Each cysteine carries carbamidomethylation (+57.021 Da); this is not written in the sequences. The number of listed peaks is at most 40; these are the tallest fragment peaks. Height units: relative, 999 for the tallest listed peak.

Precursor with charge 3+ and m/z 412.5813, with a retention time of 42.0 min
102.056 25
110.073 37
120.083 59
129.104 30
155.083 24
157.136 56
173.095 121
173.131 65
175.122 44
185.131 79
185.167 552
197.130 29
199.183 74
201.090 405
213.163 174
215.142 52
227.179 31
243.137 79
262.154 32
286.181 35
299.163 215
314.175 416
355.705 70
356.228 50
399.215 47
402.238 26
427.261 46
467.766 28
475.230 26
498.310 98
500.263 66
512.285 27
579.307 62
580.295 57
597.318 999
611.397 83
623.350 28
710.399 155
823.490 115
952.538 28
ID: VLAELLPTHSR (prob. 99%)
Modified residues: none
Elemental formula: C55H94N16O16
Precursor mass error: +15.1 ppm
Bond coverage: 9 of 10
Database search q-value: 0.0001
Order not shown by the fragments: V1-L2
Fragment annotation: y_5 (597.32), a_2 (185.17), internal-LAE (314.18), internal-AE (201.09), y_5^2 (299.16), b_2 (213.16), y_6 (710.40), internal-AE-CO (173.10), y_7 (823.49), internal-LA (185.13), internal-EL (243.14), internal-LL-CO (199.18), y_6^2 (355.71), y_4 (500.26), y_5-H2O (579.31), y_5-NH3 (580.30), internal-LA-CO (157.14), internal-EL-CO (215.14), y_3 (399.22), internal-LAEL (427.26), y_1 (175.12), Imm-H (110.07), y_2 (262.15), internal-LL (227.18), y_8 (952.54), y_8-H2O^2 (467.77), y_9^2 (512.29), Imm-E (102.06)

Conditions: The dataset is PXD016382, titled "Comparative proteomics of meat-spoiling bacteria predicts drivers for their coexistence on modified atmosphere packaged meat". Conditions of this sample: material: bacterial cells; medium: meat simulation medium; time: exponential growth phase. Digest: trypsin. Spectra were recorded on Q Exactive HF-X using HCD fragmentation.